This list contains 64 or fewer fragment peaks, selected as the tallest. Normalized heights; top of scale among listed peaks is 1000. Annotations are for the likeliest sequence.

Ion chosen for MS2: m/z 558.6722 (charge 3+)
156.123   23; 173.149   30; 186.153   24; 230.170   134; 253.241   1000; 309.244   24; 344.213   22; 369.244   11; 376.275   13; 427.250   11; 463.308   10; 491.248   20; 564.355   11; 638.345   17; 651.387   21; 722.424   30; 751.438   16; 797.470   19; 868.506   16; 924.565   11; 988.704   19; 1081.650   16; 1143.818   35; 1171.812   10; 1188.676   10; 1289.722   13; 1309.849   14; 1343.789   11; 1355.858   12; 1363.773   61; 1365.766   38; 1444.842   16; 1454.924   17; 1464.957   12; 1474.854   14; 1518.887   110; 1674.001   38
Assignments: 376.28 -> y1 +K(+229.16), 463.31 -> y2 +S, 564.36 -> y3 +T, 651.39 -> y4 +S, 722.42 -> y5 +A, 1343.79 -> y8 +TYK(+229.16), 1674.00 -> prec, 230.17 -> intact tag
Peptide call: (+229.16)-TTYK(+229.16)ASTSK(+229.16) (0.90)
Backbone bonds with an ion: 6 of 8 | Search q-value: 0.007 | Source protein: WD repeat-containing protein 37 (WDR37, Q9Y2I8) | Residues: 124-132 | Species: Homo sapiens | Precursor neutral mass: 1672.995 Da

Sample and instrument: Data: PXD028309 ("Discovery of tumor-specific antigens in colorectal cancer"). The sample is from Homo sapiens. The enzyme used for digestion was trypsin. Acquired on Orbitrap Exploris 480.